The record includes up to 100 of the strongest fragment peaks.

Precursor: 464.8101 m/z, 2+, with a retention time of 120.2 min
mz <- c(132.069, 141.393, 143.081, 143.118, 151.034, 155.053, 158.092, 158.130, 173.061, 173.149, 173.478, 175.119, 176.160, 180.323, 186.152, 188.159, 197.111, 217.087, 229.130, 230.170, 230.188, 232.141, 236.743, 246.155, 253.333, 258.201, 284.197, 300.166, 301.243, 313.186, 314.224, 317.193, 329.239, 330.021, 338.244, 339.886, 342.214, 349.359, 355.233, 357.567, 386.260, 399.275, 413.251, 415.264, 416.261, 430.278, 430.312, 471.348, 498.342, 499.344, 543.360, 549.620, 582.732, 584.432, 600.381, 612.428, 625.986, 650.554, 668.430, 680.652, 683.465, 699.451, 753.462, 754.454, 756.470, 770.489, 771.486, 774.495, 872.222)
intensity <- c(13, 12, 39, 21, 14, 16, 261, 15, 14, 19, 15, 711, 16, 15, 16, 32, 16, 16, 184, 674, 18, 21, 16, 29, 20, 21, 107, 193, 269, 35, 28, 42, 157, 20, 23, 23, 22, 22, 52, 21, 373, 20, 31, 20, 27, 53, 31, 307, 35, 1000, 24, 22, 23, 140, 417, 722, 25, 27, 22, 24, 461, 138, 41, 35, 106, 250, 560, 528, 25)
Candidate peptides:
1. [TMT6plex]-VGLIAAR (confidence 0.99)
Mods: a TMT 6/10/11-plex tag on the N-terminus
Calculated mass: 927.6068 Da
Error: -1.3 ppm
Cleavages seen: 6 of 6
Protein: Large ribosomal subunit protein uL2 (RPL8, P62917)
Residues whose order the peaks leave open: none
Assigned peaks: 143.08 = AA internal, 158.09 = y1-NH3, 175.12 = y1, 229.13 = y2-NH3, 230.17 = intact tag, 246.16 = y2, 284.20 = GLI internal, 300.17 = y3-NH3, 301.24 = a1, 317.19 = y3, 329.24 = b1, 355.23 = GLIA internal, 386.26 = b2, 413.25 = y4-NH3, 430.28 = y4, 471.35 = a3, 499.34 = b3, 543.36 = y5, 584.43 = a4, 600.38 = y6, 612.43 = b4, 683.47 = b5

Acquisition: This sample is of Homo sapiens origin. Conditions of this sample: material: lung tissue; clinical group: never-smoker lung adenocarcinoma without EGFR or ALK alteration; extract: tryptic peptides, high-pH reversed-phase fraction, global proteome; fraction: 20. Enzyme used for proteolysis: trypsin. Fragmentation was carried out by HCD, with Q Exactive as the instrument.